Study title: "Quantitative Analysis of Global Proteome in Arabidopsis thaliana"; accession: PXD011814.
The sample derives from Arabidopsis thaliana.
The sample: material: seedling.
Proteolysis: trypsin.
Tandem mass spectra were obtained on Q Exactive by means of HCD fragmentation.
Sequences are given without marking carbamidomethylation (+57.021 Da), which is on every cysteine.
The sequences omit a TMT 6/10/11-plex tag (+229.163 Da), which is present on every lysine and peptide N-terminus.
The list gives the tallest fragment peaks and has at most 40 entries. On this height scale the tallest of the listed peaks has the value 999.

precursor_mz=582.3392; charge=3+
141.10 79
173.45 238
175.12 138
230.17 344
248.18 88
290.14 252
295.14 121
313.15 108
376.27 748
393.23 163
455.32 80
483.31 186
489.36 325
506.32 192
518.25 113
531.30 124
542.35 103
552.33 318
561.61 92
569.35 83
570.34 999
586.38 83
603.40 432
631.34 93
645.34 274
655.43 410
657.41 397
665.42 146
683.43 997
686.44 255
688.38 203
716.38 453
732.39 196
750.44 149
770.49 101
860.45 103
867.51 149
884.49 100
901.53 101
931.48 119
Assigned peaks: 376.27 [y(1) +K] | 489.36 [y(2) +L] | 603.40 [y(3) +N] | 750.44 [y(4) +M[Oxidation]] | 483.31 [b(3) +GPV] | 570.34 [b(4) +S] | 683.43 [b(5) +L] | 867.51 [b(7) +PS] | 586.38 [y(3)-NH3] | 686.44 [y(4)-CH4SO] | 901.53 [y(6)-CH4SO] | 552.33 [b(4)-H2O] | 665.42 [b(5)-H2O] | 455.32 [a(3)] | 542.35 [a(4)] | 655.43 [a(5)] | 295.14 [internal PSQ-H2O] | 313.15 [internal PSQ] | 230.17 [whole tag]
Top hit: GPVSLPSQM[Oxidation]NLK (confidence 0.99)
Modifications: oxidation on M9
Theoretical neutral mass: 1743.9959 Da
Precursor error: -0.1 ppm